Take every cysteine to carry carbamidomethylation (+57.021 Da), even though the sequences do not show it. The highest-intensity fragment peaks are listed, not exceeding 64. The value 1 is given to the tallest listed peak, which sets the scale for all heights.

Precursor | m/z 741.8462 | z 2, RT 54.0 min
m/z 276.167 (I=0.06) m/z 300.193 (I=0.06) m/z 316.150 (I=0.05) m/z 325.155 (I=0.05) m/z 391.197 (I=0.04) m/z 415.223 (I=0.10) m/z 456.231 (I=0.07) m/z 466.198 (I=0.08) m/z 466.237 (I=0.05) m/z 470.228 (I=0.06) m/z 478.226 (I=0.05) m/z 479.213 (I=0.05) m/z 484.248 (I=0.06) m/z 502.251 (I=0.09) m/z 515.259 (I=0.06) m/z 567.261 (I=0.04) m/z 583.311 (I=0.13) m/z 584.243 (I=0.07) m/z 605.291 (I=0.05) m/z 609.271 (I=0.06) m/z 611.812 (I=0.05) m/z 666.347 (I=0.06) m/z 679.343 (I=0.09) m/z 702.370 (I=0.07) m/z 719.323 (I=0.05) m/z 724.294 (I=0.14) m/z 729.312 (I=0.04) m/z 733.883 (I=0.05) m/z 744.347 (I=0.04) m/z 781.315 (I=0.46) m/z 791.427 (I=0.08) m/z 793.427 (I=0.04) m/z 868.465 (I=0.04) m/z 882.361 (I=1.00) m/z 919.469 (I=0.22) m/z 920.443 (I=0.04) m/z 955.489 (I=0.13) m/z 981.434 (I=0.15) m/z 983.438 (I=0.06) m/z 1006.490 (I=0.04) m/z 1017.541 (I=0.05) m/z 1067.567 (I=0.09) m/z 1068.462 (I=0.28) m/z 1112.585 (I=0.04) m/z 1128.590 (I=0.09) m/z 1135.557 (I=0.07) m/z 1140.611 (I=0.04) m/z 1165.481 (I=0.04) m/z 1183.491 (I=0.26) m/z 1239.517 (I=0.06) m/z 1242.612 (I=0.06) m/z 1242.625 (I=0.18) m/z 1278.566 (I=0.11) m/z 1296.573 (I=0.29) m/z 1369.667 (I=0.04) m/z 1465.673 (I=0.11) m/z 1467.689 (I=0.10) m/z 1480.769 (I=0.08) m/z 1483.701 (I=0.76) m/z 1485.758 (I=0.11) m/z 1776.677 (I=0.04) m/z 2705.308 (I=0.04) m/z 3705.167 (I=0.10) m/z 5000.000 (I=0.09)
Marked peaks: y_2 at 276.167 | y_3 at 391.197 | y_4 at 478.226 | y_5 at 609.271 | y_6 at 724.294 | y_7 at 781.315 | y_8 at 882.361 | y_9 at 981.434 | y_10 at 1068.462 | y_11 at 1183.491 | y_12 at 1296.573 | b_3 at 300.193 | b_4 at 415.223 | b_5 at 502.251 | b_7 at 702.370 | y_11-H2O at 1165.481 | y_12-H2O at 1278.566 | b_6-H2O at 583.311 | int LDS at 316.150
Peptide matches:
- SVLDSVTGDMSDTR (0.99)
Chemical formula: C58H99N17O26S
Calculated mass: 1481.6668 Da
Explained intensity: 48%
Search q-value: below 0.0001
Precursor neutral mass: 1481.678 Da
Order not shown by the fragments: S1-V2, T13-R14

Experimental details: The analysed material came from Adineta vaga. Recorded for this sample: material: whole animal soluble protein extract. The protein sample was treated with trypsin for digestion. Instrument | timsTOF Pro.